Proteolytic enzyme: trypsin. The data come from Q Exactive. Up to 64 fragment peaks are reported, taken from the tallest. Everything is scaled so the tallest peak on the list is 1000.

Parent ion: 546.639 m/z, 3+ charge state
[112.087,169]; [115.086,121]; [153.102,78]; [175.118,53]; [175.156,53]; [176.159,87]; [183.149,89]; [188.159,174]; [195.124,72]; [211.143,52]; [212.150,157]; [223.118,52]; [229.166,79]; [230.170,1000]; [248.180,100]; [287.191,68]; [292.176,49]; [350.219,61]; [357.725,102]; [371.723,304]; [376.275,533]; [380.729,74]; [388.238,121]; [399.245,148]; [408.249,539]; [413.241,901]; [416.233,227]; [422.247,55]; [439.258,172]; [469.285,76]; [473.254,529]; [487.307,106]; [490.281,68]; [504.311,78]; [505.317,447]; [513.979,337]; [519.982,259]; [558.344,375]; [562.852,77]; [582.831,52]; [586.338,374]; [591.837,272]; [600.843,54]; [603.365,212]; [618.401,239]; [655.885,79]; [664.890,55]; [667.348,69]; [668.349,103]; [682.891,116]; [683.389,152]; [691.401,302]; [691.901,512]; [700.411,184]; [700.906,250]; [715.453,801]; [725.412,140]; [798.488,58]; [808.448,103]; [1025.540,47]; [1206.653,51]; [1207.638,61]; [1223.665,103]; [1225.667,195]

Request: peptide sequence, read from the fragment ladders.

The precursor ion (m/z 546.639, charge 3+) has a neutral mass of 1636.895 Da.

y series, reading in from the C-terminus, initial value water plus a proton (19.018):
y1 376.275: +357.257 = K(+229.16)
y2 505.317: +129.042 = E
y3 618.401: +113.084 = L/I
y4 715.453: +97.052 = P
Mass difference, last y ion to MH+: 922.45 = a gap that this step does not resolve

The b ions, taken from the N-terminus, build up from a proton (1.007):
b1 287.191: +286.184 = G with the terminal +229.16
b2 416.233: +129.042 = E
b3 473.254: +57.021 = G
b4 586.338: +113.084 = L/I

Given the precursor mass, the b ion at 586.338 and the y ion at 715.453 break bonds that are 337.12 apart: a gap that this step does not resolve

Sequence with mass gaps: [TMT6plex]-GEGL{337.12}PLEK[TMT6plex]. Any L could be I.

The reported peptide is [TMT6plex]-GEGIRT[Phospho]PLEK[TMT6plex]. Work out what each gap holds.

- RT[Phospho]: calculated 337.115, observed 337.12
Calculated mass 1636.896 Da; observed 1636.895 Da.

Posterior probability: 99%
Peak identities: 376.275 is y1 | 505.317 is y2 | 618.401 is y3 | 715.453 is y4 | 287.191 is b1 | 416.233 is b2 | 473.254 is b3 | 586.338 is b4 | 371.723 is b5 2+ | 487.307 is y2-H2O | 798.488 is y5-H3PO4 | 562.852 is y8-H3PO4 2+ | 725.412 is b5-NH3 | 413.241 is b6-H3PO4 2+ | 582.831 is b9-H3PO4 2+ | 388.238 is a2 | 558.344 is a4 | 513.979 is precursor-H3PO4 3+ | 183.149 is internal-PL-CO | 211.143 is internal-PL | 112.087 is immonium R-NH3 | 230.170 is cleaved tag